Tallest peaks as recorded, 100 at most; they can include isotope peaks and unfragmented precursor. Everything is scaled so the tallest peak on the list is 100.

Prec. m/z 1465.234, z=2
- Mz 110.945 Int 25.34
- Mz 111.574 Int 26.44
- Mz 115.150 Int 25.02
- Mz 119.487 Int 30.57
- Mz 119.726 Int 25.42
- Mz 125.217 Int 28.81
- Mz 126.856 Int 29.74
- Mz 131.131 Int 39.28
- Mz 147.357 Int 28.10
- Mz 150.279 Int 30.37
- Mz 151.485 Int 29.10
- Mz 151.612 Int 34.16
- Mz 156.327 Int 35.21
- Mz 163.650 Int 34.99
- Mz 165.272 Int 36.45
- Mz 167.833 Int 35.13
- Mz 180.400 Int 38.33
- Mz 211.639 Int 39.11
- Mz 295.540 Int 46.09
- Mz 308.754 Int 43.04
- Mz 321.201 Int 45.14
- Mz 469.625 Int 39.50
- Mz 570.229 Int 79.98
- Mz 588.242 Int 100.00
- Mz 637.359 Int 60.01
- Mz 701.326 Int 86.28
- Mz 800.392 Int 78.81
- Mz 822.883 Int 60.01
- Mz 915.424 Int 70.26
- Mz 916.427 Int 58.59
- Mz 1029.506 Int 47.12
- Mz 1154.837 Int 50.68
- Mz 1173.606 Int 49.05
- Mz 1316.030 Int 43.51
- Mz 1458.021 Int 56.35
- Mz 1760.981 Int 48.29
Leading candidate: (ac)-ASYSHLVDILDEMQISYIATYVIDK - uncertain
Fragment matches:
570.229  b5-H2O
588.242  b5
637.359  y5
701.326  b6
800.392  b7
822.883  b14++
915.424  b8
916.427  b8 13C

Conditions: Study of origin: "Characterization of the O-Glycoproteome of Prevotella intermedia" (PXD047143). Taxon: Prevotella intermedia ATCC 25611 = DSM 20706. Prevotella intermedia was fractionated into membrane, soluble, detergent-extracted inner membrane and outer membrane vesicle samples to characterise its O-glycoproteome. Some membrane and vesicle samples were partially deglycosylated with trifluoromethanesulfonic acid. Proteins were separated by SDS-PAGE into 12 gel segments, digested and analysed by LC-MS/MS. The sample: strain: ATCC 25611. Enzyme: trypsin. The peptides were measured on Orbitrap Fusion Lumos.